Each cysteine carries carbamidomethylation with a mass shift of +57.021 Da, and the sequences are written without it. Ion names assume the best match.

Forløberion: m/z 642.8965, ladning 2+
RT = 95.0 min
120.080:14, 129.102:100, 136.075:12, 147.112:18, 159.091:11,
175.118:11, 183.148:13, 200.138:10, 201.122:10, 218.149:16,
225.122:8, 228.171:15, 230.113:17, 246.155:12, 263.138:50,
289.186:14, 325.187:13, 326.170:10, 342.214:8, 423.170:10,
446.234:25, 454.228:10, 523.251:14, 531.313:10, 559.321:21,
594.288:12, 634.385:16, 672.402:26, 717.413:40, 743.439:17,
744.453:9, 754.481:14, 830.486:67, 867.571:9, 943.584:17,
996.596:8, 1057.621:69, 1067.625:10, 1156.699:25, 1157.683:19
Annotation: {"y1 +K": 147.11, "y2 +A": 218.15, "y3 +A": 289.19, "y5 +LE": 531.31, "y7 +SV": 717.41, "y8 +L": 830.49, "y9 +L": 943.58, "y10 +N": 1057.62, "y11 +V": 1156.70, "b2 +KV": 228.17, "b3 +N": 342.21, "b7": 754.48, "b8 +L": 867.57, "b9 +E": 996.60, "b10 +A": 1067.63, "y1-H2O": 129.10, "y2-H2O": 200.14, "y2-NH3": 201.12, "b3-NH3": 325.19, "precursor-NH3²⁺": 634.39}
Candidates, best first:
  KVNLLSVLEAAK, probability 99%
Modified residues: none | Formula: C58H105N15O17 | Calculated mass: 1283.7813 Da | Bonds covered: 10 of 11 | From protein: Peroxiredoxin-like 2A (PRXL2A, Q9BRX8) | Protein positions: 206-217 | Organism: Homo sapiens | Peptide ends: one end was not made by the enzyme

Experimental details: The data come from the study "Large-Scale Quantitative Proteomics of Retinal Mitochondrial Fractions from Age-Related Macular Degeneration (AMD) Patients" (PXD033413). This one is from Homo sapiens. The peptides come from proteins digested with trypsin. Acquired on Orbitrap Fusion Lumos.